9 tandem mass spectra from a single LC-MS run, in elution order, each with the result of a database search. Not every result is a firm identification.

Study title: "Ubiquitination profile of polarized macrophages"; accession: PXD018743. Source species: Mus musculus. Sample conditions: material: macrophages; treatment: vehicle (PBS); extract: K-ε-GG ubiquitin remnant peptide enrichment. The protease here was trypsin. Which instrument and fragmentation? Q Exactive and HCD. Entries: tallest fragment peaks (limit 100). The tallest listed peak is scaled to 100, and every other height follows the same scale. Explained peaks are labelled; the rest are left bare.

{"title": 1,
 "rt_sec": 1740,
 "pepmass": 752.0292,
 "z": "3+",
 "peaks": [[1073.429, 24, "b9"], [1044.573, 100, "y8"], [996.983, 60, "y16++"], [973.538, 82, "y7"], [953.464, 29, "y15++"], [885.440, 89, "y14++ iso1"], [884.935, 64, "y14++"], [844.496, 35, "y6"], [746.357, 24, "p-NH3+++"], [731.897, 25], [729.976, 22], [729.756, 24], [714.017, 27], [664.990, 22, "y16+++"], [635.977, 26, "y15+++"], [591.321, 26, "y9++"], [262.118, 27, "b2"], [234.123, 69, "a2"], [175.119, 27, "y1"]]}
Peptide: NFSHGTHEYHAETIK[+114.0429]NVR (highly likely, 90%)
Chemical formula: C97H144N32O31 | Theoretical neutral mass: 2253.0675 Da | Bond coverage: 8 of 17 | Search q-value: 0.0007

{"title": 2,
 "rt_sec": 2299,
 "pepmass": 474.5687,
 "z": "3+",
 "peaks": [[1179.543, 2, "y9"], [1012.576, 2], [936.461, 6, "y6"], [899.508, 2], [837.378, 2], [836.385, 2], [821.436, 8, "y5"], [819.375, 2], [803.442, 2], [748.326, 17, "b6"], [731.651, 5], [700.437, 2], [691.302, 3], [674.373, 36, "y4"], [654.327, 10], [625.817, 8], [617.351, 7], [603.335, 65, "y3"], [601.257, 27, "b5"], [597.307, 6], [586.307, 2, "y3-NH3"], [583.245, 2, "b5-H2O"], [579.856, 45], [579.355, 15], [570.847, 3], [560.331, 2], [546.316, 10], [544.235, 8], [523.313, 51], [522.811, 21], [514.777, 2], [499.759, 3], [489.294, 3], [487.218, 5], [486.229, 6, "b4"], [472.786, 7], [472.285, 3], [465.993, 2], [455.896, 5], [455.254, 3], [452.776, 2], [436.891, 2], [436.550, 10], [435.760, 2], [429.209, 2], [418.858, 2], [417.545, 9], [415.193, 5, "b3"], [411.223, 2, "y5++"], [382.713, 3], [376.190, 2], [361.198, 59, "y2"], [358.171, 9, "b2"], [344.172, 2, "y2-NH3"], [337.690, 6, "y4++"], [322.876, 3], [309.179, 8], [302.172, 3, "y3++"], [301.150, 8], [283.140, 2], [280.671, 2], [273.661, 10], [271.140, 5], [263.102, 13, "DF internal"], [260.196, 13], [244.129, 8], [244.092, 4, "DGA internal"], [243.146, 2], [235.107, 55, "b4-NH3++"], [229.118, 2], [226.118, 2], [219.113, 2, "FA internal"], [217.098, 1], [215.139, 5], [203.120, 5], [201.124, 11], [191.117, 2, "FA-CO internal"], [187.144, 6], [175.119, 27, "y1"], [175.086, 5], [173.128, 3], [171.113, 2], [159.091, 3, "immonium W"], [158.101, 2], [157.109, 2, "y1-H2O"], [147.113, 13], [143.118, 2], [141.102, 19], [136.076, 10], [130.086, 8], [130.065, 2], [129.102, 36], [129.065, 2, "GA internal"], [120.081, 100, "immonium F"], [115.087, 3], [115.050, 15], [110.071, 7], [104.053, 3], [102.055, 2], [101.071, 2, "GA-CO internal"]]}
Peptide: K[+114.0429]DGADFAK[+114.0429]WR (more likely than not, 65%); other (less likely, 35%)

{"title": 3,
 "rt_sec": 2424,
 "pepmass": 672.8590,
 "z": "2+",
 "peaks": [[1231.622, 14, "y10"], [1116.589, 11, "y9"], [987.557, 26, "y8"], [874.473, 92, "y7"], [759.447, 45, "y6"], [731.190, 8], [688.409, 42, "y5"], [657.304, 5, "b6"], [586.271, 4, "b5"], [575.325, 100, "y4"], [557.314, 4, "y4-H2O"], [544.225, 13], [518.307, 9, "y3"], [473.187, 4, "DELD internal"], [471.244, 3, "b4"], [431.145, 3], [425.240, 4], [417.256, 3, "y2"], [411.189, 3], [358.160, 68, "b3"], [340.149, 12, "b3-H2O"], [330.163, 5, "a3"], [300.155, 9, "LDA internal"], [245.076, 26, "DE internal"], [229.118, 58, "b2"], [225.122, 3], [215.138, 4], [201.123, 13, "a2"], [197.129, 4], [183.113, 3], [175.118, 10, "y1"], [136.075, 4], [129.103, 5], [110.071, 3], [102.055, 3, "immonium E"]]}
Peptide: IDELDAIGTK[+114.0429]R (more likely than not, 70%); IDEIDAIGTK[+114.0429]R (less likely, 30%)

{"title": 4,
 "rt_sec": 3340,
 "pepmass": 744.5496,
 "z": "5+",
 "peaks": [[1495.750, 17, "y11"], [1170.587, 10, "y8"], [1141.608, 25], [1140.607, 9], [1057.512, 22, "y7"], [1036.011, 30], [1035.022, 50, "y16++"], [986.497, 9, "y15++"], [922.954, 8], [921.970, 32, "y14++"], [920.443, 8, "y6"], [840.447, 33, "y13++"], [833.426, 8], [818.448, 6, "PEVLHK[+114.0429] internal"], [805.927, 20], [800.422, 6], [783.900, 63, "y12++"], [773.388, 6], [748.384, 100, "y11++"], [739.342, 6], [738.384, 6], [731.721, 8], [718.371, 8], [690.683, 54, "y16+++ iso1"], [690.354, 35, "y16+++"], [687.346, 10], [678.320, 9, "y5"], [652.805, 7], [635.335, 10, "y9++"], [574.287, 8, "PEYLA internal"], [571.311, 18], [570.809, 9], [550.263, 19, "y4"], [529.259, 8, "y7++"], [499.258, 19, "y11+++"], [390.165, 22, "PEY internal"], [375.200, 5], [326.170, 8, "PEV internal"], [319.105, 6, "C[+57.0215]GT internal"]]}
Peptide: ENIEHNGTTSTFC[+57.0215]GTPEYLAPEVLHK[+114.0429]QPYDR selected as M+1 (about even, 50%); ENIEHN[+0.9840]GTTSTFC[+57.0215]GTPEYLAPEVLHK[+114.0429]QPYDR (less likely, 30%); EN[+0.9840]IEHNGTTSTFC[+57.0215]GTPEYLAPEVLHK[+114.0429]QPYDR (less likely, 5%)

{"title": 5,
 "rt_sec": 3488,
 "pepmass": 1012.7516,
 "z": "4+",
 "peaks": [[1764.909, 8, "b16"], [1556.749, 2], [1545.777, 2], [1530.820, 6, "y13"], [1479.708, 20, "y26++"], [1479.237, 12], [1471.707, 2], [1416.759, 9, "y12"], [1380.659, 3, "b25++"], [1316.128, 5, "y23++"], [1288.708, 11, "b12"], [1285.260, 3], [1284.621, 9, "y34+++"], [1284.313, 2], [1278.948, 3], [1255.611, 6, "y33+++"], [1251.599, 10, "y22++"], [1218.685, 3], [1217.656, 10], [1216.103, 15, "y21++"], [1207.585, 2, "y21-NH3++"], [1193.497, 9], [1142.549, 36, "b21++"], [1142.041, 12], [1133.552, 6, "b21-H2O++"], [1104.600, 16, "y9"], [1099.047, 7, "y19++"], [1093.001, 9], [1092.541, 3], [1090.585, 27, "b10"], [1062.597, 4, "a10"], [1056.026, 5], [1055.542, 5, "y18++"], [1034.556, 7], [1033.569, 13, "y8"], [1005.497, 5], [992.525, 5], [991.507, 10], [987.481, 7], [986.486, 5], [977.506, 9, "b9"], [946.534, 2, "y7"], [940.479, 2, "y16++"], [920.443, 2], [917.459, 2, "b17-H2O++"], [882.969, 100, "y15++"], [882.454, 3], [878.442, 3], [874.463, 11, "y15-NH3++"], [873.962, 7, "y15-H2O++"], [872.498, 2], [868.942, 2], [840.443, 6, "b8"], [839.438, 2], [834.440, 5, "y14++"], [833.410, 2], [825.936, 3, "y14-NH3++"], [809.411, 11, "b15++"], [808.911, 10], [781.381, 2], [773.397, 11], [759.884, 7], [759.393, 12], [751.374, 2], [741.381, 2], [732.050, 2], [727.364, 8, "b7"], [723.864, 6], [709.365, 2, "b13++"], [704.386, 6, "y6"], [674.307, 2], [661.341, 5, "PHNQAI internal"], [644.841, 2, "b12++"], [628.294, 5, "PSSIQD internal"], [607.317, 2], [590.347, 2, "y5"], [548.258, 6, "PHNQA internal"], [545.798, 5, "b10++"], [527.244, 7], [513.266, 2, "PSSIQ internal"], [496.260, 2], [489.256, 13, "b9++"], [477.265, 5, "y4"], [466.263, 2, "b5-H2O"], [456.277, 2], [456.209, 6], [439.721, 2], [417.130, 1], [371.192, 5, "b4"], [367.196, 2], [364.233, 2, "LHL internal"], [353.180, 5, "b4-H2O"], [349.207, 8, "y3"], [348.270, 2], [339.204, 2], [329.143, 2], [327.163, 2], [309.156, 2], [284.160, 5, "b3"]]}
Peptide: VPSSIQDLHLPTQ[+0.9840]EAFSSTEDPHNQAIASK[+114.0429]NLQTTK (about even, 55%); VPSSIQDLHLPTQEAFSSTEDPHNQAIASK[+114.0429]NLQTTK selected as M+1 (less likely, 35%)

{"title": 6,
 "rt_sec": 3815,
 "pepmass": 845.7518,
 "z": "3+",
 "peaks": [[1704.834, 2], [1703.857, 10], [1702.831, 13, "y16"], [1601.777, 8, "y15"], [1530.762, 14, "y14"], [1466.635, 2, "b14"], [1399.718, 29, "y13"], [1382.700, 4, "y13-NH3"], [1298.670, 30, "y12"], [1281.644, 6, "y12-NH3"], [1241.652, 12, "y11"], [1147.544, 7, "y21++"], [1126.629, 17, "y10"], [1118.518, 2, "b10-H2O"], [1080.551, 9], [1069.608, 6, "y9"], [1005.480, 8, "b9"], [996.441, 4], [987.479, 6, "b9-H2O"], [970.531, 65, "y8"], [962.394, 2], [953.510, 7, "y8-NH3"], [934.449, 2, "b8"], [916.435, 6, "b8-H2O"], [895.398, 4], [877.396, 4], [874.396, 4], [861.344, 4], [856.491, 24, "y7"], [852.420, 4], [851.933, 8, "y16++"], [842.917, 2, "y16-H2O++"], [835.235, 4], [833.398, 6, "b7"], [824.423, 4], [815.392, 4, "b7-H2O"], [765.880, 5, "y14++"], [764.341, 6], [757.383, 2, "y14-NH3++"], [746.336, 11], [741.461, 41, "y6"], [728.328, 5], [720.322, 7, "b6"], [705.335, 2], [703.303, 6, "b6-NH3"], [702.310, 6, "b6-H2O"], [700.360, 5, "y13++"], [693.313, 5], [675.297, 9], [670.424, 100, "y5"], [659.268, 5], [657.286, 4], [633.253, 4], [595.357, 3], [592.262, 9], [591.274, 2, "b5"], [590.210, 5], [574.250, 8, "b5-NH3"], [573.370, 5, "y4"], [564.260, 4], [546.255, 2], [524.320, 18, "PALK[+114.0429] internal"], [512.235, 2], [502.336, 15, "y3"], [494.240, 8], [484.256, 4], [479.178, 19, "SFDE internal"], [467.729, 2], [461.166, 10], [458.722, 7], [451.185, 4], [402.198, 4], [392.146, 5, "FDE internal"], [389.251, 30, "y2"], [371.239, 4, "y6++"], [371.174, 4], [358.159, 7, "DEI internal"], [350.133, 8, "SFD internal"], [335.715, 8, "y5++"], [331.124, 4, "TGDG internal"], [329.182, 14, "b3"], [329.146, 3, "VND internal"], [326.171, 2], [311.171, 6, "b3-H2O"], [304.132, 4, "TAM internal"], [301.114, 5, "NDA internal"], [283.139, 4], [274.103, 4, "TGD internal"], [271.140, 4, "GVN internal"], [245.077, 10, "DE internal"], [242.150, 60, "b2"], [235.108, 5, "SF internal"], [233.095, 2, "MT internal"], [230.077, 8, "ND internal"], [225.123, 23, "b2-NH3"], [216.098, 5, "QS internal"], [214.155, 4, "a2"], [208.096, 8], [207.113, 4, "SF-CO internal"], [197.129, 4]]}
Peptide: LQSFDEITAMTGDGVNDAPALK[+114.0429]K (almost certain, 99%)
Chemical formula: C108H175N29O39S | Theoretical neutral mass: 2534.2323 Da | Bond coverage: 19 of 22 | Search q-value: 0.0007

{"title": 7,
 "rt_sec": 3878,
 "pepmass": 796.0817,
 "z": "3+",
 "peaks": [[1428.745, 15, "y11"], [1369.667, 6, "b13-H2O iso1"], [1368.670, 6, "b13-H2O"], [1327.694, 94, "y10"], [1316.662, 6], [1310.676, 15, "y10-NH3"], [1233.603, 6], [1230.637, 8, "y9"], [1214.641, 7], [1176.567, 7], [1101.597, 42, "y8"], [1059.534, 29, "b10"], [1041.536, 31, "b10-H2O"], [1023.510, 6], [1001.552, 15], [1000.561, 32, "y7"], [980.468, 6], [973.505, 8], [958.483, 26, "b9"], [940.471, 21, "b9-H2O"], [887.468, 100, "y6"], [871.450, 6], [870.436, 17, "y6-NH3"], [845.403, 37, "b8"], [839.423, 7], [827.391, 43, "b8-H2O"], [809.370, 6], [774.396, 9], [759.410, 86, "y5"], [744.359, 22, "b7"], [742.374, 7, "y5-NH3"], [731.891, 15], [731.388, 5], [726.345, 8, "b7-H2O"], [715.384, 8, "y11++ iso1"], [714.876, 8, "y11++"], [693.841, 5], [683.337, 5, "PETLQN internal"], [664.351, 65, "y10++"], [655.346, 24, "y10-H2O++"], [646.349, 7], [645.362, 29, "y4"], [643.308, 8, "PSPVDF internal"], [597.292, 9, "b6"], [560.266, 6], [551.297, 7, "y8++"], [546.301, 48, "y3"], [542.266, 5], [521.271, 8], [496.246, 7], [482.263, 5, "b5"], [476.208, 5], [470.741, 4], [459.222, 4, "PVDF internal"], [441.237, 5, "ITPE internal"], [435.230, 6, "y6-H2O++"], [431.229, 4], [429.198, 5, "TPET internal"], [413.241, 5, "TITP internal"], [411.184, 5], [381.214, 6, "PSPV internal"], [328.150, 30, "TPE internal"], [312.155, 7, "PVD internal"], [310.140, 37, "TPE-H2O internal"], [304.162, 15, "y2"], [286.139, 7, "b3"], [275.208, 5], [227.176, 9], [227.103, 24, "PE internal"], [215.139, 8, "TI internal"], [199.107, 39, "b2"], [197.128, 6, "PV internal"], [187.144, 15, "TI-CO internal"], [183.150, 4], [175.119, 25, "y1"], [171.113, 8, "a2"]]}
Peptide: TPSPVDFTITPETLQNVK[+114.0429]ER (almost certain, 99%)
Chemical formula: C104H168N28O36 | Theoretical neutral mass: 2385.2176 Da | Bond coverage: 17 of 19 | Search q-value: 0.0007

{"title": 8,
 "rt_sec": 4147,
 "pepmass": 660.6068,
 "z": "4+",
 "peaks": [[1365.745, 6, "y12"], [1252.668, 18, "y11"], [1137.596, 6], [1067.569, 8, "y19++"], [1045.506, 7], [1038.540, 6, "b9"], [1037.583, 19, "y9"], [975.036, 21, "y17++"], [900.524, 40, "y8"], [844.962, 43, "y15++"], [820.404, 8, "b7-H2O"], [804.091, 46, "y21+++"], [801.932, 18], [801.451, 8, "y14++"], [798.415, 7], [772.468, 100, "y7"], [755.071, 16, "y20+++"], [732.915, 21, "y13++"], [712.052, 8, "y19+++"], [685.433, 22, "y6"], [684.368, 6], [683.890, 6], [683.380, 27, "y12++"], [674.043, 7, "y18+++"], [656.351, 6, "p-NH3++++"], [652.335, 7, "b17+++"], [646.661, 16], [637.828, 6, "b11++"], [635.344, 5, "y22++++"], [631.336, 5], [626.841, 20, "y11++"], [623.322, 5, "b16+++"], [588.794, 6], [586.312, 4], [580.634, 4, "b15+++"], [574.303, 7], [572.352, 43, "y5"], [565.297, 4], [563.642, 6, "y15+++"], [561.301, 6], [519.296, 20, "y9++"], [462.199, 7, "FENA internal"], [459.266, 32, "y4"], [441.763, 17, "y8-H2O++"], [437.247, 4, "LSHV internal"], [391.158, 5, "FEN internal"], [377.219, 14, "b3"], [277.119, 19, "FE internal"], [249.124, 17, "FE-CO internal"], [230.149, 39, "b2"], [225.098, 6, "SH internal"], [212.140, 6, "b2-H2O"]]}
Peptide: TKFENAFLSHVISQHQSLLGNIR (almost certain, 99%)
Chemical formula: C118H187N35O34 | Theoretical neutral mass: 2638.3980 Da | Bond coverage: 17 of 22 | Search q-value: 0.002

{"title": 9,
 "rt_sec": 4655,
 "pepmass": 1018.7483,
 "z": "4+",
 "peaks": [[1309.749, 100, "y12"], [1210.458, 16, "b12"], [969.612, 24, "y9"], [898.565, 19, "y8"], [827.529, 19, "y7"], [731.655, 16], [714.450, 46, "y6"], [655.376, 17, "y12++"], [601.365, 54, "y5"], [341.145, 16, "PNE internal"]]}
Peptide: MTAEDSATAMNSDPTVGSSTKVPEGVAGAPNEAALLALIER (about even, 55%); other (about even, 45%)